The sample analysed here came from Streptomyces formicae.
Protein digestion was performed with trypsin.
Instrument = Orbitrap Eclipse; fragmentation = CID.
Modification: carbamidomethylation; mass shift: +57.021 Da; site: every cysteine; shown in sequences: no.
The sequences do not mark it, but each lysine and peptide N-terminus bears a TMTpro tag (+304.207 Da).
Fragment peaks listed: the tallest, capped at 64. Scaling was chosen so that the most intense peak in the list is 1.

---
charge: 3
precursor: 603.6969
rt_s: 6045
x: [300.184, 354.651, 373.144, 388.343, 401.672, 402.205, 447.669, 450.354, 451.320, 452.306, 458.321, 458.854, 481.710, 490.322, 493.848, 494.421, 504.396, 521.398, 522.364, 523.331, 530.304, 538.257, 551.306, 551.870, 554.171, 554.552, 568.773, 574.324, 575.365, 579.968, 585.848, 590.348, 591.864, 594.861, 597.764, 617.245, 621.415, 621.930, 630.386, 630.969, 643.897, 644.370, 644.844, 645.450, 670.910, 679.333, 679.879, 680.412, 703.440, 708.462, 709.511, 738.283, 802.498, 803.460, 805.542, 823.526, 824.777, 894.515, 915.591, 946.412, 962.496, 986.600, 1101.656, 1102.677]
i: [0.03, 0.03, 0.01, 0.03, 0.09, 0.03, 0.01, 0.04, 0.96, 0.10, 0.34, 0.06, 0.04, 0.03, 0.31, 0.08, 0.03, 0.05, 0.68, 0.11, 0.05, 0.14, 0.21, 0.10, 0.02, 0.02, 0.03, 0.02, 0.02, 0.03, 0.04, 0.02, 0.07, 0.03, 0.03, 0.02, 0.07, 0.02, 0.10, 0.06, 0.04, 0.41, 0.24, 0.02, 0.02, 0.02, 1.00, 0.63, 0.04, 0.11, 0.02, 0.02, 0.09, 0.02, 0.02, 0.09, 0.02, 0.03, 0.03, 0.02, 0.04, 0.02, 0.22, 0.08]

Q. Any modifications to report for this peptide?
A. None.

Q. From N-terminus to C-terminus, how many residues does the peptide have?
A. 11 amino acid residues.

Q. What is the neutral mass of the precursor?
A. Subtract 1.00728 from the m/z and multiply the result by 3: 1808.069 Da.

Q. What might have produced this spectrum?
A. AVVEVLADWAK [99%]

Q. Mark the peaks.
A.
m/z 451.320: y1
m/z 522.364: y2
m/z 708.462: y3
m/z 894.515: y5
m/z 703.440: b4
m/z 802.498: b5
m/z 915.591: b6
m/z 986.600: b7
m/z 1101.656: b8
m/z 1102.677: b8 isotope

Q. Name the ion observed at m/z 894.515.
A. At m/z 894.515 the ion is y5, which denotes the last 5 residues (ADWAK), charge 1+.